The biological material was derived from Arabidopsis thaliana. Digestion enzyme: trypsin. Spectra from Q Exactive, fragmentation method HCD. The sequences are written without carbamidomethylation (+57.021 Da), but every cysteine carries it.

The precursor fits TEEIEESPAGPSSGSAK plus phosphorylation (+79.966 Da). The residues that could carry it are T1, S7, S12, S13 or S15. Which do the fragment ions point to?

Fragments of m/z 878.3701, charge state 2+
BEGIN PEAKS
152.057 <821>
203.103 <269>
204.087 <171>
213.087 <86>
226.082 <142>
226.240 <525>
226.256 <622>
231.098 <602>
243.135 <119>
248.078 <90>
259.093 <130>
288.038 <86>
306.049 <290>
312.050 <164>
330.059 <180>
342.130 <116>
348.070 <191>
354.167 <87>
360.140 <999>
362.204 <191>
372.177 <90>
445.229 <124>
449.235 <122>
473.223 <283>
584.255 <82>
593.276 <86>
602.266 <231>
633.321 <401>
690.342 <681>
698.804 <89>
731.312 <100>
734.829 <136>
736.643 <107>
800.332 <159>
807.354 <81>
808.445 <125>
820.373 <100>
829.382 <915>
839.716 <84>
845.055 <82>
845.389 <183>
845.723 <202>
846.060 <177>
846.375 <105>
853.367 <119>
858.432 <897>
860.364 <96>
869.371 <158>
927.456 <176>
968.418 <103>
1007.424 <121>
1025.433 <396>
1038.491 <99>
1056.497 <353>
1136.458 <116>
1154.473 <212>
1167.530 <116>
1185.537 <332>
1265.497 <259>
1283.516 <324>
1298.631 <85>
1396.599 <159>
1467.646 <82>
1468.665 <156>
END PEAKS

It sits on S7: TEEIEES[Phospho]PAGPSSGSAK. Supporting ion data: y7+ at 633.321, y8+ at 690.342 and y10+ at 858.432. Fit: S7, not S12. b2+ at 231.098, b3+ at 360.140 and y13+ at 1283.516 will fit S7 but will not fit T1. The ions y7+ at 633.321, y8+ at 690.342 and y10+ at 858.432 fit S7 and not S13.

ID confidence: confident, 99%
Identified fragments: 203.103 (a2+), 213.087 (b2-H2O+), 231.098 (b2+), 243.135 (internal EI), 259.093 (internal EE), 342.130 (b3-H2O+), 354.167 (internal EEI-H2O), 360.140 (b3+), 362.204 (y4+), 372.177 (internal EEI), 445.229 (a4+), 449.235 (y5+), 473.223 (b4+), 584.255 (b5-H2O+), 593.276 (y13-H3PO4++), 602.266 (b5+), 633.321 (y7+), 690.342 (y8+), 698.804 (y14++), 731.312 (b6+), 800.332 (b7-H3PO4+), 829.382 (precursor-H3PO4++), 858.432 (y10+), 869.371 (precursor-H2O++), 927.456 (y11-H3PO4+), 968.418 (b9-H3PO4+), 1007.424 (y11-H2O+), 1025.433 (y11+), 1056.497 (y12-H3PO4+), 1136.458 (y12-H2O+), 1154.473 (y12+), 1185.537 (y13-H3PO4+), 1265.497 (y13-H2O+), 1283.516 (y13+), 1298.631 (y14-H3PO4+), 1396.599 (y14+)